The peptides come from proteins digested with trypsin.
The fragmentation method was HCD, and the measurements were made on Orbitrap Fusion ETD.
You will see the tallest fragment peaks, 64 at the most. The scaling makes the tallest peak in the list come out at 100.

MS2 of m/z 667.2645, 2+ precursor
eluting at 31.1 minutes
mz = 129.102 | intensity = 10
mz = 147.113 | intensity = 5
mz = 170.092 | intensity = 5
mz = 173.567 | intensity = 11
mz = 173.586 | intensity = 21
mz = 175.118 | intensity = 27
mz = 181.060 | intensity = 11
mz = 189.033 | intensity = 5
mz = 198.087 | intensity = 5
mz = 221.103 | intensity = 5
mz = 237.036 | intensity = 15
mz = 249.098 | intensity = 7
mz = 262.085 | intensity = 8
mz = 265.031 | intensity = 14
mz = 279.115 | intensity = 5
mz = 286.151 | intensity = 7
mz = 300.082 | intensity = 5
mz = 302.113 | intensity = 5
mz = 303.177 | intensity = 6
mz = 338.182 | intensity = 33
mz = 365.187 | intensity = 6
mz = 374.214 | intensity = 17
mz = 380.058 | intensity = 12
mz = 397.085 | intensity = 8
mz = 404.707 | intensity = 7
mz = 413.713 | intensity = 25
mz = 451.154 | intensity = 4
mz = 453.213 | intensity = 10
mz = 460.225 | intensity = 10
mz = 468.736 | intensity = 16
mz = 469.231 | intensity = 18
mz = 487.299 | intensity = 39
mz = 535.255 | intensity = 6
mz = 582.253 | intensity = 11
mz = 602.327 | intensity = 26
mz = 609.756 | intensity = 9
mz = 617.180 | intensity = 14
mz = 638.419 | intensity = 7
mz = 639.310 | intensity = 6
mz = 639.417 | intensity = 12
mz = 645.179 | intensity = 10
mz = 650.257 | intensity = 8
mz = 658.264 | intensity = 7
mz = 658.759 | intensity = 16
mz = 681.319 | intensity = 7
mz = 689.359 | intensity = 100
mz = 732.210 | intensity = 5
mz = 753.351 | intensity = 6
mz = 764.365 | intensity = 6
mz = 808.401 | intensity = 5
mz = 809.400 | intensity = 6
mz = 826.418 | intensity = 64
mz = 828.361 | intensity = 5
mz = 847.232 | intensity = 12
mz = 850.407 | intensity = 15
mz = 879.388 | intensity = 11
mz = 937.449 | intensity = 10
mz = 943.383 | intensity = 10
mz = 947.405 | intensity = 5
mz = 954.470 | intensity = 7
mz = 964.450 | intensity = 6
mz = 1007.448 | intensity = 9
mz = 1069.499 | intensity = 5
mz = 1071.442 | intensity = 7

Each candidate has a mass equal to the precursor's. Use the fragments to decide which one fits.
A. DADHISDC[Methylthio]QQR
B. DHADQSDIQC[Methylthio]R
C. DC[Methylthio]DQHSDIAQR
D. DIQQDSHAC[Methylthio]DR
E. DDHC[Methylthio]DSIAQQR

Chosen: C (DC[Methylthio]DQHSDIAQR).

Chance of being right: 0.99
Fragment assignments:
175.118: y1
237.036: a2
265.031: b2
286.151: y2-NH3
303.177: y2
374.214: y3
380.058: b3
404.707: y7-H2O^2+
413.713: y7^2+
453.213: HSDI internal
468.736: y8-H2O^2+
469.231: y8-NH3^2+
487.299: y4
535.255: y9^2+
602.327: y5
609.756: y10^2+
617.180: a5
645.179: b5
658.264: parent-H2O^2+
658.759: parent-NH3^2+
689.359: y6
732.210: b6
808.401: y7-H2O
809.400: y7-H2O M+1
826.418: y7
847.232: b7
937.449: y8-NH3
954.470: y8
1069.499: y9